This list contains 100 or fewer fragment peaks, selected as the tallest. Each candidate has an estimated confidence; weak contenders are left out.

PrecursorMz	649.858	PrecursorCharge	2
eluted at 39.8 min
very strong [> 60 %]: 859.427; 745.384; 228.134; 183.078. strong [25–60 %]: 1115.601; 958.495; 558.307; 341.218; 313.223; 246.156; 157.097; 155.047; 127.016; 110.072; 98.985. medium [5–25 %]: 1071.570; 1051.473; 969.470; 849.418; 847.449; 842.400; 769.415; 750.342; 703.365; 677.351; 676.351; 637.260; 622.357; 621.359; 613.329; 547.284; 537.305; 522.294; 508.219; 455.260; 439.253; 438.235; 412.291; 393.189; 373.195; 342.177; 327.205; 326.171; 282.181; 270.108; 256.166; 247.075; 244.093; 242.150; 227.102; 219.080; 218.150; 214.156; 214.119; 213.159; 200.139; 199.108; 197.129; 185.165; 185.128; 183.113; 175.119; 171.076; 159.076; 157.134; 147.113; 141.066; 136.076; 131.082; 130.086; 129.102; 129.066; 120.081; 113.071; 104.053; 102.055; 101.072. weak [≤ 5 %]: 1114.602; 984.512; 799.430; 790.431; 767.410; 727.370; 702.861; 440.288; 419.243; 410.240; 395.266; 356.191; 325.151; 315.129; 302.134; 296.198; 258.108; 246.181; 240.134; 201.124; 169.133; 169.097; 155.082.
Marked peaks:
y1 +R 175.119
y2 +A 246.156
y5 +SVD 547.284
y7 +PT 745.384
y7^2+ 373.195
y8 +N 859.427
y9 +V 958.495
y10 +I 1071.570
b2 +VG 157.097
b3 +A 228.134
b4 +I 341.218
b5 +V 440.288
y7-18 727.370
y8-17 842.400
b6-17 537.305
a2 129.102
a3 200.139
a4 313.223
a5 412.291
GAI internal 242.150
SVD internal 302.134
IVN internal 327.205
Leading candidate: VGAIVNPTSVDAR
Assignment confidence: secure
Other possibilities: none close
Share of listed intensity explained: 43%
Precursor neutral mass: 1297.701 Da
Residues the ladder does not order: V1-G2, P7-T8, S9-D11

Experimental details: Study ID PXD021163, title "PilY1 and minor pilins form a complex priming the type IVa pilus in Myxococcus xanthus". The sample is from Myxococcus xanthus DK 1622. Enzyme: trypsin. Spectra were acquired on Q Exactive.